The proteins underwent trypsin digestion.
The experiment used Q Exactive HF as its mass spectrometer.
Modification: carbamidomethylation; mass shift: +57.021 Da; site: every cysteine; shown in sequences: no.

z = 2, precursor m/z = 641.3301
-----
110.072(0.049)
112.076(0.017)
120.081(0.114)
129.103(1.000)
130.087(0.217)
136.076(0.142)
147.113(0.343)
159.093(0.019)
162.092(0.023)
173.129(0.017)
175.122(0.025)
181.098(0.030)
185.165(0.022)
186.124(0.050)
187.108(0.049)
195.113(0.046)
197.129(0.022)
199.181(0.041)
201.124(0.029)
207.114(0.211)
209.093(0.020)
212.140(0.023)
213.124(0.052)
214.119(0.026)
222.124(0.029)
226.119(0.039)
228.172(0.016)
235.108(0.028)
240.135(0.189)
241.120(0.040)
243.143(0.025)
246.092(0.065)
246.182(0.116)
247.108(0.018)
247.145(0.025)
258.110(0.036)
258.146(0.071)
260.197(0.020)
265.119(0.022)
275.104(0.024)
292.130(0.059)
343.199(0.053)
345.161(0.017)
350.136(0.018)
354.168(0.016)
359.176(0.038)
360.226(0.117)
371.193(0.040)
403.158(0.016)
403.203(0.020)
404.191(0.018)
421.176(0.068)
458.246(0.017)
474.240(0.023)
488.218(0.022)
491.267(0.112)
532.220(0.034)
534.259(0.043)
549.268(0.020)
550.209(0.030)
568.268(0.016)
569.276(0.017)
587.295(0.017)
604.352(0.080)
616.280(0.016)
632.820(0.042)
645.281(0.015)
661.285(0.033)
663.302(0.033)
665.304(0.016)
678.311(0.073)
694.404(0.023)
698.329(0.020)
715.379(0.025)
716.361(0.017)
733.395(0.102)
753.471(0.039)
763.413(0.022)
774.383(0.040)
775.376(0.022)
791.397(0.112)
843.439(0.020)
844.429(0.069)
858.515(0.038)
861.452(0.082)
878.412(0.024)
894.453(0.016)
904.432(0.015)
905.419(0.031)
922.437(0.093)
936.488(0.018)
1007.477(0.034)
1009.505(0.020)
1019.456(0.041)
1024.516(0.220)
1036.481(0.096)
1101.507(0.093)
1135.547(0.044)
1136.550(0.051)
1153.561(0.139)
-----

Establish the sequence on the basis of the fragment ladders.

Precursor neutral mass is 1280.646 Da (m/z 641.3301, charge state 2+).

y series read C-terminus first; origin at water plus a proton (19.018):
y1 147.113: +128.095 = K
y2 246.182: +99.069 = V
y3 360.226: +114.044 = N
y4 491.267: +131.041 = M
y5 604.352: +113.085 = L/I
y6 733.395: +129.043 = E
y7 861.452: +128.057 = Q
y8 1024.516: +163.064 = Y
y9 1153.561: +129.045 = E
Remainder from the last y ion to MH+: 128.09 = K

b ladder, read from the N-terminal end, beginning with a proton (1.007):
b2 258.146: +257.139 = possibly E + K, or R + T
b4 549.268: +291.122 = possibly Q + Y
b5 678.311: +129.043 = E
b6 791.397: +113.086 = L/I
b7 922.437: +131.040 = M
b8 1036.481: +114.044 = N
b9 1135.547: +99.066 = V
The last b ion falls 128.10 short of MH+ minus water, which corresponds to K

matched_peptide = KEYQELMNVK; calculated_mass = 1280.643 Da. Telling L from I takes more than these masses.

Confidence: 0.99
Explained peaks: {"y1-H2O": 129.103, "y1-NH3": 130.087, "Y immonium": 136.076, "y1": 147.113, "internal-NV-CO": 186.124, "internal-NV": 214.119, "y2-H2O": 228.172, "b2-H2O": 240.135, "b2-NH3": 241.120, "internal-MN": 246.092, "y2": 246.182, "internal-QE": 258.110, "b2": 258.146, "internal-YQ": 292.130, "y3-NH3": 343.199, "internal-MNV": 345.161, "internal-LMN": 359.176, "y3": 360.226, "internal-QEL": 371.193, "b3-H2O": 403.203, "internal-EYQ": 421.176, "internal-LMNV": 458.246, "y4-NH3": 474.240, "internal-ELMN": 488.218, "y4": 491.267, "internal-YQEL": 534.259, "b4": 549.268, "y5": 604.352, "parent-NH3^2": 632.820, "b5-NH3": 661.285, "b5": 678.311, "y6-H2O": 715.379, "y6-NH3": 716.361, "y6": 733.395, "b6": 791.397, "y7-H2O": 843.439, "y7-NH3": 844.429, "y7": 861.452, "b7-H2O": 904.432, "b7-NH3": 905.419, "b7": 922.437, "b8-NH3": 1019.456, "y8": 1024.516, "b8": 1036.481, "b9": 1135.547, "b9 iso1": 1136.550, "y9": 1153.561}